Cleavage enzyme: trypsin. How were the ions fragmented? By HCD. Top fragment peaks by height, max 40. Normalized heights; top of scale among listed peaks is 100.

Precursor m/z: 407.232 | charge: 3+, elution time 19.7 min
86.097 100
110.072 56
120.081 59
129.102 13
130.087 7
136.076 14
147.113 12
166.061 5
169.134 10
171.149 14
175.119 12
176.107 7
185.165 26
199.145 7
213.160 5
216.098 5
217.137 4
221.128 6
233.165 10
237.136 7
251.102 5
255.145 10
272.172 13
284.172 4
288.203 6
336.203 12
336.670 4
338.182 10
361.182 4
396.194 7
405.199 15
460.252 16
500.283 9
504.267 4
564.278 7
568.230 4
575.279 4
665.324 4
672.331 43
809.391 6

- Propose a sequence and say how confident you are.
  LVVVHPDTSPR
Confidence in the match: 99%
Lower-ranked matches: none close

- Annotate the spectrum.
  {"y1": 175.12, "y2": 272.17, "y4": 460.25, "y5": 575.28, "y6": 672.33, "y6(2+)": 336.67, "y7": 809.39, "y7(2+)": 405.20, "y9(2+)": 504.27, "b2": 213.16, "y2-NH3": 255.15, "y7-H2O(2+)": 396.19, "a2": 185.17, "internal VV-CO": 171.15, "internal VV": 199.15, "internal VH": 237.14, "internal VVH": 336.20, "L/I immonium": 86.10, "H immonium": 110.07}

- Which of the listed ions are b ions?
  b2.

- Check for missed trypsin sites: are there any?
  No, none.

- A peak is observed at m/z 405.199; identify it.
  m/z 405.199 = y7(2+); the last 7 residues (HPDTSPR), charge 2+.